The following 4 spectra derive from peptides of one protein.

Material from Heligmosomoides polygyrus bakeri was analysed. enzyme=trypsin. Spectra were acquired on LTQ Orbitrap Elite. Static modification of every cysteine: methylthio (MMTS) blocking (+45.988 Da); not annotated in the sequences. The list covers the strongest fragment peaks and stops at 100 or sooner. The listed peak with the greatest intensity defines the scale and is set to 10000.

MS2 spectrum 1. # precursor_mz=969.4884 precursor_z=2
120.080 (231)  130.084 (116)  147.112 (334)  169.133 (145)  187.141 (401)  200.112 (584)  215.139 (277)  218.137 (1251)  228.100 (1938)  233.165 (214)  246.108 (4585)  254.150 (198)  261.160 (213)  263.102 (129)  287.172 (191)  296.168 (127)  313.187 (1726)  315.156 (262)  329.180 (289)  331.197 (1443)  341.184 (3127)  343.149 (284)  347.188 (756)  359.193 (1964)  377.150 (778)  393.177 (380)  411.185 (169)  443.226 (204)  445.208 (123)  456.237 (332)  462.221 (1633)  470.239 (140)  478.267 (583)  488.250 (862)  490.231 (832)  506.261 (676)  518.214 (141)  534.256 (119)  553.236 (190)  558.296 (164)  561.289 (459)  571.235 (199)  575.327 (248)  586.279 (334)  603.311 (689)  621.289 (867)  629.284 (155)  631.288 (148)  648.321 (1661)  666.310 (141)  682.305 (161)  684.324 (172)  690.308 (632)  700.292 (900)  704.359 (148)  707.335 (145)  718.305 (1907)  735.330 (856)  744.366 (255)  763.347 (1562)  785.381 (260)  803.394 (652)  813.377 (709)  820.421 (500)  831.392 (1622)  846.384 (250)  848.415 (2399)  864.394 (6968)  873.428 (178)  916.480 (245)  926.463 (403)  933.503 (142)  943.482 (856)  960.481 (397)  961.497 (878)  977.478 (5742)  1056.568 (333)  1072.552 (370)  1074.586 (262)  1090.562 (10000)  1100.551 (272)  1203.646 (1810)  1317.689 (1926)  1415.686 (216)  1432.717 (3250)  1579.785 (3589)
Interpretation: SGTIFDNILITDSVDEAK
Reliability: 99%
Competing matches: none in contention
What each peak is:
120.080  imm F
130.084  y1-NH3
147.112  y1
215.139  int. TI
228.100  b3-H2O
233.165  int. IF-CO
246.108  b3
261.160  int. IF
263.102  int. FD
329.180  y3-H2O
331.197  a4
341.184  b4-H2O
347.188  y3
359.193  b4
462.221  y4
478.267  a5
488.250  b5-H2O
490.231  int. IFDN
506.261  b5
561.289  y5
621.289  b6
631.288  y6-NH3
648.321  y6
707.335  a7
718.305  b7-NH3
735.330  b7
763.347  y7
820.421  a8
831.392  b8-NH3
846.384  y8-H2O
848.415  b8
864.394  y8
933.503  a9
943.482  b9-H2O
960.481  p-H2O²⁺
961.497  b9
977.478  y9
1056.568  b10-H2O
1072.552  y10-H2O
1074.586  b10
1090.562  y10
1203.646  y11
1317.689  y12
1415.686  y13-NH3
1432.717  y13
1579.785  y14

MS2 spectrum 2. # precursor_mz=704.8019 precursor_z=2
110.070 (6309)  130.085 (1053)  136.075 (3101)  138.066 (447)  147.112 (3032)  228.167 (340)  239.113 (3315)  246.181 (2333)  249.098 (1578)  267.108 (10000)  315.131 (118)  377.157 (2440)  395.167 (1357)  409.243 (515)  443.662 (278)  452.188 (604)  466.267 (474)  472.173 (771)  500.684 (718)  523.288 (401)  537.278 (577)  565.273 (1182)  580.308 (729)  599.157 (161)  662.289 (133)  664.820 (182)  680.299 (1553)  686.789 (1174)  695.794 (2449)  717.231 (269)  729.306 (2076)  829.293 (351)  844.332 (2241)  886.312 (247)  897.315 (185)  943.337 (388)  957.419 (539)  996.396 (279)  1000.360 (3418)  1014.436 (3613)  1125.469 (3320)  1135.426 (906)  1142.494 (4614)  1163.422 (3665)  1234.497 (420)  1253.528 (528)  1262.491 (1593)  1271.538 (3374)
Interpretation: HEQGIDCGGGYVK
Reliability: 99%
Competing matches: none in contention
What each peak is:
110.070  imm H
130.085  y1-NH3
136.075  imm Y
147.112  y1
239.113  a2
246.181  y2
249.098  b2-H2O
267.108  b2
315.131  int. EQG
377.157  b3-H2O
395.167  b3
409.243  y3
443.662  b8²⁺
452.188  b4
466.267  y4
472.173  b9²⁺
500.684  b10²⁺
523.288  y5
537.278  a5
565.273  b5
580.308  y6
662.289  b6-H2O
680.299  b6
695.794  p-H2O²⁺
729.306  y7
829.293  b7
844.332  y8
886.312  b8
943.337  b9
957.419  y9
1000.360  b10
1014.436  y10
1125.469  y11-NH3
1135.426  a11
1142.494  y11
1163.422  b11
1234.497  a12
1253.528  y12-H2O
1262.491  b12
1271.538  y12

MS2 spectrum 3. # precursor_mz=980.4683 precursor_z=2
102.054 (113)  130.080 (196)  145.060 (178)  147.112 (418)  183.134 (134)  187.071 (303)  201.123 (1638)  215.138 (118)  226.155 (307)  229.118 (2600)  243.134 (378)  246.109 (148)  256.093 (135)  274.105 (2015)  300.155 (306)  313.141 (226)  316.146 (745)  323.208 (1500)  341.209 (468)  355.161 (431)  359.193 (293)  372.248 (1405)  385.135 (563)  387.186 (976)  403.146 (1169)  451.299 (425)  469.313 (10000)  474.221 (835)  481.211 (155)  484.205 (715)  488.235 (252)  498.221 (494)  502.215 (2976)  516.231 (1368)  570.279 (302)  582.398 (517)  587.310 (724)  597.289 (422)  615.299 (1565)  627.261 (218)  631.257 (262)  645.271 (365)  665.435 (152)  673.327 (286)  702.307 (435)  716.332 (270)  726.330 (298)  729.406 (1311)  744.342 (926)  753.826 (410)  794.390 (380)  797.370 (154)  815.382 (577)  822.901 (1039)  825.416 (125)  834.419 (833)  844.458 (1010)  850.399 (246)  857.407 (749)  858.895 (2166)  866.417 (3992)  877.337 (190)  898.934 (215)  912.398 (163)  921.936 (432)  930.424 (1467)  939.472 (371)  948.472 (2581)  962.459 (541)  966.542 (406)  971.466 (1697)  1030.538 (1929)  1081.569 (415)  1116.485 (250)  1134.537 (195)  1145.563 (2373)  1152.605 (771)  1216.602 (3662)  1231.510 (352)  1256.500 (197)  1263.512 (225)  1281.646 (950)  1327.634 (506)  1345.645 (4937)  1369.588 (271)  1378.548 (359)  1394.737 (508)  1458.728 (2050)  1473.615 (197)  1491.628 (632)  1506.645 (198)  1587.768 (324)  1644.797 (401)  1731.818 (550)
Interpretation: VESGEIEADWDM[Oxidation]LPPKK
Reliability: 99%
Competing matches: none in contention
What each peak is:
102.054  imm E
145.060  int. SG
147.112  y1
187.071  int. GE
201.123  a2
215.138  int. EI-CO
226.155  int. PK
229.118  b2
243.134  int. EI
256.093  int. ESG-H2O
274.105  int. ESG
300.155  int. GEI
323.208  int. PPK
355.161  b4-H2O
387.186  int. SGEI
403.146  int. ESGE
469.313  y4
474.221  a5
484.205  b5-H2O
502.215  b5
582.398  y5
597.289  b6-H2O
615.299  b6
665.435  y6-CH4SO
673.327  y11²⁺
726.330  b7-H2O
744.342  b7
794.390  y13²⁺
797.370  b8-H2O
815.382  b8
822.901  y14²⁺
834.419  y15-CH4SO²⁺
844.458  y7
857.407  y15-H2O²⁺
866.417  y15²⁺
912.398  b9-H2O
921.936  y16-H2O²⁺
948.472  p-CH4SO²⁺
966.542  y8-CH4SO
971.466  p-H2O²⁺
1030.538  y8
1081.569  y9-CH4SO
1116.485  b10
1145.563  y9
1152.605  y10-CH4SO
1216.602  y10
1231.510  b11
1281.646  y11-CH4SO
1327.634  y11-H2O
1345.645  y11
1378.548  b12
1394.737  y12-CH4SO
1458.728  y12
1473.615  b13-H2O
1491.628  b13
1587.768  y13
1644.797  y14
1731.818  y15

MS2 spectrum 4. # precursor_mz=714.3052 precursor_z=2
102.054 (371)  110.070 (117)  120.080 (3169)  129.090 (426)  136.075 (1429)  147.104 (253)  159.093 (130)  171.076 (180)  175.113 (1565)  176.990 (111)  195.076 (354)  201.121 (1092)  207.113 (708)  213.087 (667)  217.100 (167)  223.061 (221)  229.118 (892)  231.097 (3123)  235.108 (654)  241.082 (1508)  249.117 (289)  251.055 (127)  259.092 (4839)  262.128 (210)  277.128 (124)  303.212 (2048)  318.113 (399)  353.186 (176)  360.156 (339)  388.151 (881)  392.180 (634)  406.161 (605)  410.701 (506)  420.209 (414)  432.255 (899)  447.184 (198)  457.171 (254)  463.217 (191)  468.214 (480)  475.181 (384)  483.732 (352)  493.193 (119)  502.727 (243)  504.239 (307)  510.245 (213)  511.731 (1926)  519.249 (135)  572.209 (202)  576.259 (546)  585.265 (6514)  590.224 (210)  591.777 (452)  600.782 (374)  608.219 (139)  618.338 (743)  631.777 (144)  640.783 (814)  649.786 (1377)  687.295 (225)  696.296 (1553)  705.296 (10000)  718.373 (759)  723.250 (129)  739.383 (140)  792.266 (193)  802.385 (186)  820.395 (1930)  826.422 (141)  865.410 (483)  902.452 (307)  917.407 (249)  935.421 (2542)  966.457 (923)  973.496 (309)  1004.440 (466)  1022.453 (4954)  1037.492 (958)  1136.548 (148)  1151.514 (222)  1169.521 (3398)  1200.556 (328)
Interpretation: EEFSDDSWEKR
Reliability: 99%
Competing matches: none in contention
What each peak is:
102.054  a1
120.080  imm F
159.093  imm W
207.113  int. FS-CO
231.097  a2
235.108  int. FS
241.082  b2-H2O
259.092  b2
303.212  y2
353.186  y5²⁺
388.151  b3-H2O
406.161  b3
410.701  y6²⁺
432.255  y3
468.214  y7²⁺
475.181  b4-H2O
493.193  b4
502.727  y8-H2O²⁺
511.731  y8²⁺
576.259  y9-H2O²⁺
585.265  y9²⁺
608.219  b5
618.338  y4
640.783  y10-H2O²⁺
649.786  y10²⁺
705.296  p-H2O²⁺
723.250  b6
792.266  b7-H2O
802.385  y6-H2O
820.395  y6
917.407  y7-H2O
935.421  y7
1004.440  y8-H2O
1022.453  y8
1151.514  y9-H2O
1169.521  y9

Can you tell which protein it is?
Calreticulin (crt, Q0VJ74).

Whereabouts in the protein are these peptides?
EEFSDDSWEKR (22-32), HEQGIDCGGGYVK (96-108), VESGEIEADWDMLPPKK (187-203), SGTIFDNILITDSVDEAK (319-336).

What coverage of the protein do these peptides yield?
59 of 403 residues, which is 15%.